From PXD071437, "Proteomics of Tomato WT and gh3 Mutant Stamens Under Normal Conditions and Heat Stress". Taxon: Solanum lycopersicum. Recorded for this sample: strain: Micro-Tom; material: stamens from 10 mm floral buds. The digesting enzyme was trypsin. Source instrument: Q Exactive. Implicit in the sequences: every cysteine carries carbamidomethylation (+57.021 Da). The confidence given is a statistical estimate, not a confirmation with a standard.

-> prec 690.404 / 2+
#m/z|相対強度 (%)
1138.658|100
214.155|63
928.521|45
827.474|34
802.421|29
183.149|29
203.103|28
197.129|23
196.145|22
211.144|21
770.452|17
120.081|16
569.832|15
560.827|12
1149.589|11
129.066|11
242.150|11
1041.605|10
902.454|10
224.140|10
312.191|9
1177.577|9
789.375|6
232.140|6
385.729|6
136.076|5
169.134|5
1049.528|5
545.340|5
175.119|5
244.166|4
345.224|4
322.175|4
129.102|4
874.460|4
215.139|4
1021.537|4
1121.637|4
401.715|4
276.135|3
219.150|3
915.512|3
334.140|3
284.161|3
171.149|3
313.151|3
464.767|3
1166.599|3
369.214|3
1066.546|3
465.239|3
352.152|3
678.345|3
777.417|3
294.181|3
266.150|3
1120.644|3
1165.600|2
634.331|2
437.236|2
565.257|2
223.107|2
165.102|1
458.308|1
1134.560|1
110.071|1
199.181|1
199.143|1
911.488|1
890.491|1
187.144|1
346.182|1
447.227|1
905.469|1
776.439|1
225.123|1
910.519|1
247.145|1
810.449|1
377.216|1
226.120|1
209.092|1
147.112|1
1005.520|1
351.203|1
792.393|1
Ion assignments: 175.12 (y1 +R), 232.14 (y2 +G), 345.22 (y3 +I), 458.31 (y4 +I), 545.34 (y5 +S), 770.45 (y7 +PQ), 385.73 (y7++), 827.47 (y8 +G), 928.52 (y9 +T), 464.77 (y9++), 1041.61 (y10 +L), 1138.66 (y11 +P), 569.83 (y11++), 242.15 (b2 +QI), 377.22 (y7-NH3++), 810.45 (y8-NH3), 910.52 (y9-H2O), 911.49 (y9-NH3), 1120.64 (y11-H2O), 1121.64 (y11-NH3), 560.83 (y11-H2O++), 224.14 (b2-H2O), 225.12 (b2-NH3), 322.18 (b3-NH3), 905.47 (b9-NH3), 214.16 (a2), 183.15 (internal IP-CO), 187.14 (internal LT-CO), 197.13 (internal LT-H2O), 211.14 (internal IP), 215.14 (internal LT), 226.12 (internal PQ), 294.18 (internal PLT-H2O), 312.19 (internal PLT), 313.15 (internal PQS), 369.21 (internal PLTG)
Assignment: QIPLTGPQSIIGR
Confidence in the match: 0.99
Also possible: none in contention
Modifications: none
Share of listed intensity explained: 65%
Cleavages seen: 10 of 12
Order not shown by the fragments: Q1-I2, P7-Q8